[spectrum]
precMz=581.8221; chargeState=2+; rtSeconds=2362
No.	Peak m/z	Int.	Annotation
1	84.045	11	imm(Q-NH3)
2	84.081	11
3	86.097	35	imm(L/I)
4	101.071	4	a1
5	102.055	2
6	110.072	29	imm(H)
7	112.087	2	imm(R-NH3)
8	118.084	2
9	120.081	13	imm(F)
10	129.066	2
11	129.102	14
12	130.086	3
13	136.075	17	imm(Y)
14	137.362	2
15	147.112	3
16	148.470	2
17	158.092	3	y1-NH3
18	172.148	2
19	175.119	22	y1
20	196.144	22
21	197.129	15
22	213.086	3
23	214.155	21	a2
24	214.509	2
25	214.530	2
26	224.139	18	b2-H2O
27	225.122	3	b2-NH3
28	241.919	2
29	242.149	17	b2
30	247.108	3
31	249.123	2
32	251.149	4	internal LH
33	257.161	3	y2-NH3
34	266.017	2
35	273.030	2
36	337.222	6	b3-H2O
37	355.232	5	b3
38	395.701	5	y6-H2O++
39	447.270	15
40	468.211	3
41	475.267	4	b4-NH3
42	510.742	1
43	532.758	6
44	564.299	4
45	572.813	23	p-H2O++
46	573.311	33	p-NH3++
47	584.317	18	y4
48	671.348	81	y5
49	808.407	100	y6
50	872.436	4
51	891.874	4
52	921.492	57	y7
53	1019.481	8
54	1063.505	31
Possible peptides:
1. QLLHSFYVR | 0.99
PTMs: none | Calculated mass: 1161.6295 Da | Mass error: +0.1 ppm | Explained intensity: 75% | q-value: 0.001 | From protein: PiggyBac transposable element-derived protein domain-containing protein (GSPATT00012475001, A0D1N4) | Observed mass: 1161.630 Da

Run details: The origin of the sample is Paramecium tetraurelia. Proteins were digested with trypsin. MS instrument: timsTOF Pro 2.